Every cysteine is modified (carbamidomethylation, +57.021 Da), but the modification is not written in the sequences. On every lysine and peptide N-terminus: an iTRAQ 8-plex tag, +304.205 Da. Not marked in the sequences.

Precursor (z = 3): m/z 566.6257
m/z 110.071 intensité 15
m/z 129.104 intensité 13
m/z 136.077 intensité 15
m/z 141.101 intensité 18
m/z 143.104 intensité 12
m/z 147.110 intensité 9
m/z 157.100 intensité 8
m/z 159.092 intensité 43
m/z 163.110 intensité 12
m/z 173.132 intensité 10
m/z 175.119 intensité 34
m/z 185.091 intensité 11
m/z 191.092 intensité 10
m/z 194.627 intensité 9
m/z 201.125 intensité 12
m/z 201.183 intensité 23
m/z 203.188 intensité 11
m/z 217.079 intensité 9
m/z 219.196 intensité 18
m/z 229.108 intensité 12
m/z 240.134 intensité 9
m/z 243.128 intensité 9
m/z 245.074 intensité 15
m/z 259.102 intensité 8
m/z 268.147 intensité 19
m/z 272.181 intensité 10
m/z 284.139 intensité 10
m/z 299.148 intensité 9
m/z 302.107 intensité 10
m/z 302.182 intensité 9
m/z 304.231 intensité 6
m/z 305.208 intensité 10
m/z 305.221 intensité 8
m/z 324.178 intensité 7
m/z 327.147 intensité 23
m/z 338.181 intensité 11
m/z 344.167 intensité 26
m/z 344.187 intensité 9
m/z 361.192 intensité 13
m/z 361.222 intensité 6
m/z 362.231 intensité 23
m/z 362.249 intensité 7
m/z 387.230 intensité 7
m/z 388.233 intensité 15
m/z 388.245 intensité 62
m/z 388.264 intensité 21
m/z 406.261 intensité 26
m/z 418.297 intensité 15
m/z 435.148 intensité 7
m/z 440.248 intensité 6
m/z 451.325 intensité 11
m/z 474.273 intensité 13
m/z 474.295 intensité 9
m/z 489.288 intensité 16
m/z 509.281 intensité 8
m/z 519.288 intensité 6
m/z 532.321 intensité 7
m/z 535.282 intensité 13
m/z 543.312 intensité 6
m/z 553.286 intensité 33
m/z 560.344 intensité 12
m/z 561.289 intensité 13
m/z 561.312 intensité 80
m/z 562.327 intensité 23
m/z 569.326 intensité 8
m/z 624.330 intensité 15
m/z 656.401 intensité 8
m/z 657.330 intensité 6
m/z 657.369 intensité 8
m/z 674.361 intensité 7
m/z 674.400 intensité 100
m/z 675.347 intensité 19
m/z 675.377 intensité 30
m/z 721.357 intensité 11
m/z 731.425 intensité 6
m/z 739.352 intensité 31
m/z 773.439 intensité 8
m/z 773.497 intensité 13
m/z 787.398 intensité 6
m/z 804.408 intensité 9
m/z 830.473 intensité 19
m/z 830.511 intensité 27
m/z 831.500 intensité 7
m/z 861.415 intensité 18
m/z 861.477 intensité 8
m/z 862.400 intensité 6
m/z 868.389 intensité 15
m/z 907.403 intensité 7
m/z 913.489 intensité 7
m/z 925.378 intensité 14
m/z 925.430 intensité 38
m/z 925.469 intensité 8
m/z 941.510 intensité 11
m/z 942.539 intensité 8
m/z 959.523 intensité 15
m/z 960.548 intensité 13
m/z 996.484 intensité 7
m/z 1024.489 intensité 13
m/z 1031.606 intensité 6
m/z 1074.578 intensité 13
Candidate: TM[Oxidation]ADEGVISLWR, confident, 99%
Modifications: oxidation on M2; Formula: C67[13C]7H120N19[15N]O23S; Error: -12.3 ppm
Marked peaks: 159.092 -> immonium W, 175.119 -> y1, 344.167 -> y2-17, 361.192 -> y2, 387.230 -> y6^2, 406.261 -> b1, 474.273 -> y3, 535.282 -> b2-18, 543.312 -> y4-18, 553.286 -> b2, 561.312 -> y4, 624.330 -> b3, 656.401 -> y5-18, 657.369 -> y5-17, 674.400 -> y5, 721.357 -> b4-18, 739.352 -> b4, 830.473 -> y7, 861.415 -> b6-64, 868.389 -> b5, 907.403 -> b6-18, 925.430 -> b6, 941.510 -> y8-18, 959.523 -> y8, 996.484 -> a7, 1024.489 -> b7, 1074.578 -> y9

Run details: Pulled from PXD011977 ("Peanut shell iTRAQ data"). The sample was sourced from Arachis hypogaea. Recorded for this sample: run type: fraction series; material: shell; extract: high-pH reversed-phase peptide fraction; itraq channels: mixed treatment conditions. The digesting enzyme was trypsin. Instrument = TripleTOF 5600.